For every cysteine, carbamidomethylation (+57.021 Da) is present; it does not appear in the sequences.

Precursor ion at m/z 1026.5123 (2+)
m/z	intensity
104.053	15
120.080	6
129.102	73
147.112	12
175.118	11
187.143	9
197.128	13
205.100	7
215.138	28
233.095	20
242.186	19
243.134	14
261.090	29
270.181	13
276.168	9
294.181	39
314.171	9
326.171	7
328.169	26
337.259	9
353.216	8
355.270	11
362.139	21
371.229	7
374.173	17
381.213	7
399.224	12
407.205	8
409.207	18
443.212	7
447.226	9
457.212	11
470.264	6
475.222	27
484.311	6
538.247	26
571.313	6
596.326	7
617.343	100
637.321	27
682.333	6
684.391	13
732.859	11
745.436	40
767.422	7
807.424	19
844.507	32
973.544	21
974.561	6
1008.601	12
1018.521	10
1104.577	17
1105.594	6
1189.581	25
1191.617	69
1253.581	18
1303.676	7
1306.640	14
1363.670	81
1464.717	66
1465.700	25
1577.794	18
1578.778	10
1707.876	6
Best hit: LTMELTGDSMEVKPIMTR (firm, 99%)
Modified residues: none
Chemical formula: C86H150N22O29S3
Theoretical neutral mass: 2051.0101 Da
Error: -0.0 ppm
Precursor neutral mass: 2051.010 Da
Stretches of unproven order: L1-T2, M3-E4, P14-I15
Peaks accounted for:
| m/z | ion |
|---|---|
| 175.118 | y1+ |
| 276.168 | y2+ |
| 407.205 | y3+ |
| 617.343 | y5+ |
| 745.436 | y6+ |
| 844.507 | y7+ |
| 973.544 | y8+ |
| 1104.577 | y9+ |
| 1191.617 | y10+ |
| 1306.640 | y11+ |
| 1363.670 | y12+ |
| 682.333 | y12++ |
| 1464.717 | y13+ |
| 732.859 | y13++ |
| 1577.794 | y14+ |
| 215.138 | b2+ |
| 475.222 | b4+ |
| 197.128 | b2-H2O+ |
| 328.169 | b3-H2O+ |
| 457.212 | b4-H2O+ |
| 187.143 | a2+ |
| 447.226 | a4+ |
| 205.100 | internal-TM-CO |
| 233.095 | internal-TM |
| 243.134 | internal-EL |
| 261.090 | internal-ME |
| 362.139 | internal-TME |
| 374.173 | internal-MEL |
| 104.053 | imm. M |

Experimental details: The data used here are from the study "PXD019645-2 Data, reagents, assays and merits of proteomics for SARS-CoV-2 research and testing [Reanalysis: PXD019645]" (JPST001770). Protease for the digest: trypsin. Acquired on Orbitrap Fusion Lumos.